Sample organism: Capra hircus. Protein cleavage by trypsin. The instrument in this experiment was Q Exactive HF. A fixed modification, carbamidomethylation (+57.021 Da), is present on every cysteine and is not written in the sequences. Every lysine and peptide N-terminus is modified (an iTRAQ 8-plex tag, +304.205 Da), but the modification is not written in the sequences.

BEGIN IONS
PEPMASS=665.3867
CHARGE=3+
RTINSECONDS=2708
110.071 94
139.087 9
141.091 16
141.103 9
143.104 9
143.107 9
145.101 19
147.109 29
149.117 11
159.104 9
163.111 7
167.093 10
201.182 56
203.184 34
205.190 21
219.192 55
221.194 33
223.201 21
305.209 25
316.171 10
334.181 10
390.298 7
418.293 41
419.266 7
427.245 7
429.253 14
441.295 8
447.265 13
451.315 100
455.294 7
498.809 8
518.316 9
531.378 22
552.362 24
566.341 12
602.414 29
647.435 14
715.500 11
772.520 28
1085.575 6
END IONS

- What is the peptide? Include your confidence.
  IIALGHSGFEVDK (0.99)

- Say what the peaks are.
  immonium H: 110.07
cleaved tag: 305.21
a1: 390.30
b1: 418.29
y1: 451.32
b6++: 455.29
b7++: 498.81
b8-H2O++: 518.32
b2: 531.38
y2: 566.34
b3: 602.41
b4: 715.50
b5: 772.52
y7: 1085.58

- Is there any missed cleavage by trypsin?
  None present.

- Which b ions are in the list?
  b1, b2, b3, b4, b5, b6 and b7.

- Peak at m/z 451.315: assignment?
  m/z 451.315: y1, the last residue (K), charge 1+.

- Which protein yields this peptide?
  5'-nucleotidase (NT5E, A0A452E4U4), residues 215 to 227 (not unique: other genes encoding it, 3).